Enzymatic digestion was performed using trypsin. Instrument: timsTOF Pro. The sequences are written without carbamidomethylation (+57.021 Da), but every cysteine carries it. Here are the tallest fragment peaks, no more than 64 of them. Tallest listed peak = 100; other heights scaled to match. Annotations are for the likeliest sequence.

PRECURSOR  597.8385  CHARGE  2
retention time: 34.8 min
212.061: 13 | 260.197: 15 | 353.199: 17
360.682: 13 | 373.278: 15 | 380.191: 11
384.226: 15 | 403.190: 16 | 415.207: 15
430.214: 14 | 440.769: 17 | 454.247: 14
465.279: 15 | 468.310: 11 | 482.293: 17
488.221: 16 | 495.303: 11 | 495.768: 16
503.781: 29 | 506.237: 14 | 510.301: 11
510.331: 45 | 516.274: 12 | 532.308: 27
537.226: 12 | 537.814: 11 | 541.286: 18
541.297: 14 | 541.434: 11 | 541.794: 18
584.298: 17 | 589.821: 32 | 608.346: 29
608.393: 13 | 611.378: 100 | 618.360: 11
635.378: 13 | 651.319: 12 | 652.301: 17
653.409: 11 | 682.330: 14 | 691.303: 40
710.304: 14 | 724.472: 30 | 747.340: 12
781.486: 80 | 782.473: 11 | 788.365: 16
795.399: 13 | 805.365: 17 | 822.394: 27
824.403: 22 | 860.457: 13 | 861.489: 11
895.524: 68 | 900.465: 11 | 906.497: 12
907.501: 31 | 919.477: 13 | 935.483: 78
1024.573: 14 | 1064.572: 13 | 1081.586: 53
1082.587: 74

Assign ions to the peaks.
[(260.197, "y2"), (373.278, "y3"), (403.190, "b8-NH3++"), (465.279, "ITHL internal"), (503.781, "y9-H2O++"), (510.331, "y4"), (516.274, "b10-NH3++"), (541.297, "y10++"), (541.794, "y10++ iso1"), (584.298, "b6"), (611.378, "y5"), (724.472, "y6"), (781.486, "y7"), (805.365, "b8-NH3"), (822.394, "b8"), (895.524, "y8"), (935.483, "b9"), (1024.573, "y9"), (1064.572, "y10-NH3"), (1081.586, "y10")]

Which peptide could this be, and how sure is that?
LGENGITHLIK
Posterior probability: 99%